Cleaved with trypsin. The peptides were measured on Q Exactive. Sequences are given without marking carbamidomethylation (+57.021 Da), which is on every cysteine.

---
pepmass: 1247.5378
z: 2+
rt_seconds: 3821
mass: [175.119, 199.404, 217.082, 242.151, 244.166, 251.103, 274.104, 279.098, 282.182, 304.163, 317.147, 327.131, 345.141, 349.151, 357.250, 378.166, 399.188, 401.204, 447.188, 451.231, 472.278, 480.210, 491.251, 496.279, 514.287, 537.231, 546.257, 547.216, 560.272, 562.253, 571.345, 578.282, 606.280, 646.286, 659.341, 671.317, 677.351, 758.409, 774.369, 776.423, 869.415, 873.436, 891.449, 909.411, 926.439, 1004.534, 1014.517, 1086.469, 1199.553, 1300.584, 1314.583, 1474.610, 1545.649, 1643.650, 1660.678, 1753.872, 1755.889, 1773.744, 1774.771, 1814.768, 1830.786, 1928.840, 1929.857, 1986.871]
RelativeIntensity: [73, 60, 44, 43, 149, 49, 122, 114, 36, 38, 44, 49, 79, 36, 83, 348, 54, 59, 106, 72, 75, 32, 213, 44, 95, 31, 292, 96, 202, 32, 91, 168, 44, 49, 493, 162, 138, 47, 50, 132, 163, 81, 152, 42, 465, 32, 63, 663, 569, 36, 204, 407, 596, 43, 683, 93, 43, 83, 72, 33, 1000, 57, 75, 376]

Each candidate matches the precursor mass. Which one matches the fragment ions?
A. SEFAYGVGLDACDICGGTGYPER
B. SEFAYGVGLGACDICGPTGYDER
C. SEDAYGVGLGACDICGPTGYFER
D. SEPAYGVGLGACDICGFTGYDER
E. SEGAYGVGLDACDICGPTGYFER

Option E: SEGAYGVGLDACDICGPTGYFER. Matching b and y ions: 3 for A, 3 for B, 13 for C, 3 for D and 18 for E.

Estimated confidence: 0.99
Assignments: y1 = 175.119, y2 = 304.163, y3 = 451.231, y5 = 671.317, y7 = 869.415, y8 = 926.439, y9 = 1086.469, y10 = 1199.553, y11 = 1314.583, y12 = 1474.610, y13 = 1545.649, y14 = 1660.678, y16 = 1830.786, y17 = 1929.857, y18 = 1986.871, b2 = 217.082, b3 = 274.104, b4 = 345.141, y8-NH3 = 909.411, y14-NH3 = 1643.650, b4-H2O = 327.131, b6-H2O = 547.216, b7-H2O = 646.286, a4 = 317.147, internal GAYG = 349.151